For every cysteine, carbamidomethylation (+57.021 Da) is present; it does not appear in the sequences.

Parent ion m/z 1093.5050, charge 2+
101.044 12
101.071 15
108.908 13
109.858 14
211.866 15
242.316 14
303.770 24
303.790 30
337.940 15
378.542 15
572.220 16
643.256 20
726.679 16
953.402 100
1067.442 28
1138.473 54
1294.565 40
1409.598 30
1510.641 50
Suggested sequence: ILQSSFTDGVANPCDAESFK
Estimated probability: 90%
PTMs: only the fixed ones
Elemental formula: C94H144N24O34S
Monoisotopic mass: 2184.9997 Da
Error: -2.0 ppm
Bonds covered: 6 of 19
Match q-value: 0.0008
Neutral mass: 2184.995 Da
Fragment matches:
101.071 → imm(Q)
953.402 → y8
1067.442 → y9
1138.473 → y10
1294.565 → y12
1409.598 → y13
1510.641 → y14

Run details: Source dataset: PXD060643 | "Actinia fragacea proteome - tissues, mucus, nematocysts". The sample originates from Actinia fragacea. The sample: material: nematocysts; extract: SDT buffer protein extract, trypsin digest. The sample was digested using trypsin. For these measurements the instrument was Q Exactive HF.